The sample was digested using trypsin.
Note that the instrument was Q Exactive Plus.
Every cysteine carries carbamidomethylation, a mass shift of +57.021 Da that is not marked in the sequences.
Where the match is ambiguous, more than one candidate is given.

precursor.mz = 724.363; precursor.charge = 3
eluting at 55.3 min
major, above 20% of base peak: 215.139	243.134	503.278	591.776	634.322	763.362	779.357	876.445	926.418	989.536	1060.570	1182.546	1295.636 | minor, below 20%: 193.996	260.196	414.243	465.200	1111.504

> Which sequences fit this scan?
KLGDDSYFGQALLEMGEGLK, probability 99%

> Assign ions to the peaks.
260.196: y2
503.278: y5
634.322: y6
763.362: y7
876.445: y8
989.536: y9
1060.570: y10
414.243: b4
779.357: b7
926.418: b8
1111.504: b10
1182.546: b11
591.776: b11²⁺
1295.636: b12
215.139: internal-LE-CO
243.134: internal-LE

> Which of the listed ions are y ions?
y2, y5, y6, y7, y8, y9 and y10.

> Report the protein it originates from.
Endophilin-A (NEZAVI_LOCUS13948, A0A9P0HQE4), residues 103 to 122.